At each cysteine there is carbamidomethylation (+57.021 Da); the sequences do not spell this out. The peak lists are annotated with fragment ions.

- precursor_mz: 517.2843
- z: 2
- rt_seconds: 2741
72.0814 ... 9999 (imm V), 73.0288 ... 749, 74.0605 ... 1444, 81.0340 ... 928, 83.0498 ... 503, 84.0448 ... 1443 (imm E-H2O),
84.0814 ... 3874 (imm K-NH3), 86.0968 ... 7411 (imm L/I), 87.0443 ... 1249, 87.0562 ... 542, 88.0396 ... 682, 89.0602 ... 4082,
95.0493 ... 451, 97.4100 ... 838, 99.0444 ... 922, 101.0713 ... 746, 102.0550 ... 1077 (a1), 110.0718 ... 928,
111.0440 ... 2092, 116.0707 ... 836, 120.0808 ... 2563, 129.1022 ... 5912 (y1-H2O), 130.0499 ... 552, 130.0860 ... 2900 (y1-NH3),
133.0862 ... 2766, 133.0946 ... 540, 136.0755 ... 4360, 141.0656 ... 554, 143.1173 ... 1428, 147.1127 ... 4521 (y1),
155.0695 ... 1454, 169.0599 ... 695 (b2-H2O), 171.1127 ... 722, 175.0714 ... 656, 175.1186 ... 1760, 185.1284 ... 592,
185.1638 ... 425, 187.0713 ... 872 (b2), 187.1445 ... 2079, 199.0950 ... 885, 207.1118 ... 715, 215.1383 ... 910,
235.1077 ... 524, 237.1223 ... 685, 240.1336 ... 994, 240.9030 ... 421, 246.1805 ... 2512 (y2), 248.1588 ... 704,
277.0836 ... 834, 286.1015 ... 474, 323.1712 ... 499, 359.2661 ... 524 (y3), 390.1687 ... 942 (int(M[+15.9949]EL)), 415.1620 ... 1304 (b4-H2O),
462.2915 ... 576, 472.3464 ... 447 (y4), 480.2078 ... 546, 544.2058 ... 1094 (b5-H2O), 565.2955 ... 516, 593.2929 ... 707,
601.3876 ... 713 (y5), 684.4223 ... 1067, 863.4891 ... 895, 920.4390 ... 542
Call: EGVM[+15.9949]ELIVK
Chance of being right: 99%
Lower-ranked matches: none close
Modifications: oxidation on M4 | Formula: C45H80N10O15S | Precursor error: +1.5 ppm | Order taken from the database: E1-G2, V3-M4

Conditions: Proteolytic enzyme: trypsin. Measured on Q Exactive (HCD).